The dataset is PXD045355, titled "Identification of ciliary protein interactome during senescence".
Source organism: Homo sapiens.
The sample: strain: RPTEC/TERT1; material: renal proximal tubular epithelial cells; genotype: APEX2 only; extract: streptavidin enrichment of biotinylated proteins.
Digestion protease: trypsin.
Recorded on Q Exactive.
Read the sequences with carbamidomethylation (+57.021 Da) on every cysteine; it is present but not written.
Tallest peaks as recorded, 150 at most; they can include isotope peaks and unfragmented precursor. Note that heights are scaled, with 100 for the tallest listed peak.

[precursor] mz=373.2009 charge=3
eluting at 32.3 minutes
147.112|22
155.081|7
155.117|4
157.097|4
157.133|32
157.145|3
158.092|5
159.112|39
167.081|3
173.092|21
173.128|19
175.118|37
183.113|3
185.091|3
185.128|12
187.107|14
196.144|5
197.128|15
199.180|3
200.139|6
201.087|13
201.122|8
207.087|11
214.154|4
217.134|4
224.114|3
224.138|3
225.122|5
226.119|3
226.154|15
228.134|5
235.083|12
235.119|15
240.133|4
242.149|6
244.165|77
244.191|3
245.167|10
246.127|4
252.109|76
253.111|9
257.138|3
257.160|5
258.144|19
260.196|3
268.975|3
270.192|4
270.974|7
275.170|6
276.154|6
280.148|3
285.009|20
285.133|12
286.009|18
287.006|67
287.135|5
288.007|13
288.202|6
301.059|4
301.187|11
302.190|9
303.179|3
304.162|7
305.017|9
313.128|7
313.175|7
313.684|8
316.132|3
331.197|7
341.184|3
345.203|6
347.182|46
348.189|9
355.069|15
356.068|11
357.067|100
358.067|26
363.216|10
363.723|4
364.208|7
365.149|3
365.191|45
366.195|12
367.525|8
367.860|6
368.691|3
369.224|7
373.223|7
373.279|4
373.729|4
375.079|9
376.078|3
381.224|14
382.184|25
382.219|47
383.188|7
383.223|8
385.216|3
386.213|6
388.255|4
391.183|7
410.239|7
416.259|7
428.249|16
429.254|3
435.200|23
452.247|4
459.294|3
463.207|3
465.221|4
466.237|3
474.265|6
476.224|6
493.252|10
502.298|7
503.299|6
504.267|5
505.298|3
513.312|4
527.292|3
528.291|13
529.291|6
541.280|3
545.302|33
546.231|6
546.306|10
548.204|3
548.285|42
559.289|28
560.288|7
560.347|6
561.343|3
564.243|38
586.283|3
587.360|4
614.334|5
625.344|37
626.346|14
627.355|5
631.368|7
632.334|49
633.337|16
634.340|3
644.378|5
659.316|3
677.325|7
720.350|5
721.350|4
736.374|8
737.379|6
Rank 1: HNLQPFHPK - 0.99
Mods: none; Formula: C52H76N16O12; Intensity explained: 29%; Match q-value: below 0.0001; Protein: Rap guanine nucleotide exchange factor 6 (RAPGEF6, Q8TEU7); Location: 1573-1581; Protein's organism: Homo sapiens; Order taken from the database: H1-N2
Labelled peaks: y2 = 244.165; b2 = 252.109; b3-H2O = 347.182; b3 = 365.191; y5 = 625.344; PFH internal = 382.184; y1 = 147.112; y2-H2O = 226.154; y3 = 381.224; y5 iso1 = 626.346; y4 = 528.291; b3 iso1 = 366.195; b2-NH3 = 235.083; y2 iso1 = 245.167; b4 = 493.252; b2 iso1 = 253.111; b3-H2O iso1 = 348.189; y6-NH3 = 736.374; prec-NH3+++ = 367.525; y5++ = 313.175; PFH internal iso1 = 383.188; y4 iso1 = 529.291; b4-NH3 = 476.224; y6-NH3 iso1 = 737.379; prec-NH3+++ iso1 = 367.860; b6-NH3 = 720.350; y5 iso2 = 627.355; b6-NH3 iso1 = 721.350; y6-NH3++ = 368.691; a2 = 224.114